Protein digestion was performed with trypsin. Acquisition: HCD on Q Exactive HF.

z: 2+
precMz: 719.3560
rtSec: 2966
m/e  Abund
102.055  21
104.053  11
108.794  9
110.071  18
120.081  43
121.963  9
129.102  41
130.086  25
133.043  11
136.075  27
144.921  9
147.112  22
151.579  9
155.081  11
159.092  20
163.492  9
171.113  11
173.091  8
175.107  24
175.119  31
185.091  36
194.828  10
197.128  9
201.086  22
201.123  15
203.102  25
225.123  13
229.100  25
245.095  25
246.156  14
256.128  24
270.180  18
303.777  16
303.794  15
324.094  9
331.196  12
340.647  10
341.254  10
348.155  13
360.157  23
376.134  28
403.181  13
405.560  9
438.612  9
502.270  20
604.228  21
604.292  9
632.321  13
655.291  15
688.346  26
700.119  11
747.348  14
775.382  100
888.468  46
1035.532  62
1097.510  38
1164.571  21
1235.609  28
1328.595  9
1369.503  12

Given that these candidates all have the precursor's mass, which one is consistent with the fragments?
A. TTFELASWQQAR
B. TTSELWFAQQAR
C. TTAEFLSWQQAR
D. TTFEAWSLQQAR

Pick C, TTAEFLSWQQAR. The b and y ions that match come to 7 for A, 5 for B, 11 for C and 6 for D.

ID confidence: 99%
Labelled peaks: 175.119 is y1+ +R, 246.156 is y2+ +A, 502.270 is y4+ +QQ, 688.346 is y5+ +W, 775.382 is y6+ +S, 888.468 is y7+ +L, 1035.532 is y8+ +F, 1164.571 is y9+ +E, 1235.609 is y10+ +A, 203.102 is b2+ +TT, 403.181 is b4+ +AE, 185.091 is b2-H2O+, 256.128 is b3-H2O+, 175.107 is a2+, 155.081 is int TA-H2O, 173.091 is int TA, 201.086 is int AE, 201.123 is int LS, 348.155 is int AEF, 102.055 is immonium E, 120.081 is immonium F, 159.092 is immonium W